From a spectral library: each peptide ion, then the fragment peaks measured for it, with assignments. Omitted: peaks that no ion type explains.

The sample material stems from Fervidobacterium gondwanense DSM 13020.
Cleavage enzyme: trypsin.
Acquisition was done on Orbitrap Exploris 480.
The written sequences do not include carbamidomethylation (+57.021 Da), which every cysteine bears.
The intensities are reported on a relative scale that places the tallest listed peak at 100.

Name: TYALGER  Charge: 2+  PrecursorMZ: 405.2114
136.075 19 immonium Y
175.119 19 y1
237.123 100 a2
265.119 20 b2
344.155 8 y3-NH3
361.183 13 y3
474.267 23 y4
545.304 79 y5
708.364 7 y6
Confidence: 99%

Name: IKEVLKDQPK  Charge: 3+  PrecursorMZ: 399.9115
129.102 100 y1-H2O
147.114 7 y1
242.187 9 b2
244.165 19 y2
308.175 8 y5++
414.249 8 y7++
469.767 14 y8-H2O++
478.771 12 y8++
487.251 7 y4
542.822 48 y9++
615.344 14 y5
728.431 12 y6
827.494 12 y7
956.538 11 y8
Confidence: 99%

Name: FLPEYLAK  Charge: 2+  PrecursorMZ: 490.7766
120.081 100 immonium F
129.102 13 y1-H2O
130.086 5 y1-NH3
147.113 8 y1
199.108 7 int(PE-CO)
218.150 12 y2
227.103 29 int(PE)
233.165 81 a2
261.160 9 b2
331.233 11 y3
360.700 32 y6++
390.167 33 int(PEY)
494.296 21 y4
503.247 21 int(LPEY)
574.290 10 int(PEYLA)
623.339 12 y5
720.392 61 y6
Confidence: 99%

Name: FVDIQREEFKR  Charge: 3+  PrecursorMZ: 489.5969
120.081 100 immonium F
175.119 23 y1
219.149 51 a2
247.146 7 b2
496.771 6 y7++
553.306 31 y8++
602.311 11 y9-NH3++
610.822 91 y9++
660.353 26 y10++
708.372 5 y5
Confidence: 99%